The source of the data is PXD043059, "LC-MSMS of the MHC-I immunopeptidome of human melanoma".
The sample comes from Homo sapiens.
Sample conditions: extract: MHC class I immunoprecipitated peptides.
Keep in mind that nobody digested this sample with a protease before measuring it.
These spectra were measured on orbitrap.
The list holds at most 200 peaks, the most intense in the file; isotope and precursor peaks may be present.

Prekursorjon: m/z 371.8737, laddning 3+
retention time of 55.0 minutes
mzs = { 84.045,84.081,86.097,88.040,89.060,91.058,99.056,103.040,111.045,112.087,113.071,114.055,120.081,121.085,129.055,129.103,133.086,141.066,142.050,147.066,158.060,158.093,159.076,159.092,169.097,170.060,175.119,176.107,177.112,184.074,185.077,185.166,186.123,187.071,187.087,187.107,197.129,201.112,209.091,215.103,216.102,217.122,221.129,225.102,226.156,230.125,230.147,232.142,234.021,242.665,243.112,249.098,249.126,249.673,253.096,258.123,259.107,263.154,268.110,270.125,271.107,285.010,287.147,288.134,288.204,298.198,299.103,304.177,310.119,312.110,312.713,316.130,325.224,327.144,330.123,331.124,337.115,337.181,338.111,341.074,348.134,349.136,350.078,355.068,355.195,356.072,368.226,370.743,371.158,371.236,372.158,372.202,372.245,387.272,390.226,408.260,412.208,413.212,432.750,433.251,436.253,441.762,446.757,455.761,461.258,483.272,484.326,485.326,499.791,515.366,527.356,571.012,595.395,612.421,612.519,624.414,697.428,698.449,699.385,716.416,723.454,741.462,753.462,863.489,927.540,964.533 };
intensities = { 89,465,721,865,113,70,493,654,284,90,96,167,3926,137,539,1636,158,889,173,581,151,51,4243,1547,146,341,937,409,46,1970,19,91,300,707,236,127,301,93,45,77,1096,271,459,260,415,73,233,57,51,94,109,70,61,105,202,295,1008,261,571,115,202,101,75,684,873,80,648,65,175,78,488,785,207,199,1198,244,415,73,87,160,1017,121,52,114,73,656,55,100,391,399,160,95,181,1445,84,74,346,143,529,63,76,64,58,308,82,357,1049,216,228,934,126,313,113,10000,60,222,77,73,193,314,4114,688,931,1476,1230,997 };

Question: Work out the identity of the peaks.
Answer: y1 175.12, y2 288.20, y3 387.27, y4 515.37, y5 612.42, y6 741.46, y7 927.54, y8++ 499.79, b2 187.07, y1-NH3 158.09, y4-NH3++ 249.67, y5-NH3 595.40, y5-NH3++ 298.20, y6-H2O 723.45, y7-NH3++ 455.76, a1 88.04, a2 159.08, int PK 226.16, int AW 258.12, int WE-CO 288.13, int WE 316.13, int PKV 325.22, int EPK 355.20, Imm-E-H2O 84.05, Imm-K-NH3 84.08, Imm-L/I 86.10, Imm-R-NH3 112.09, Imm-W 159.09

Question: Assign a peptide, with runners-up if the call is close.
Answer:
1. DAWEPKVLR, probability 0.99

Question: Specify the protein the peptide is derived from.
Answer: rRNA methyltransferase 3, mitochondrial (MRM3, Q9HC36), residues 246 to 254.

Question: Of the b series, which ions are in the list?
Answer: b2.

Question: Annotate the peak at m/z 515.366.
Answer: m/z 515.366 is due to y4, that is, the last 4 residues (KVLR), charge 1+.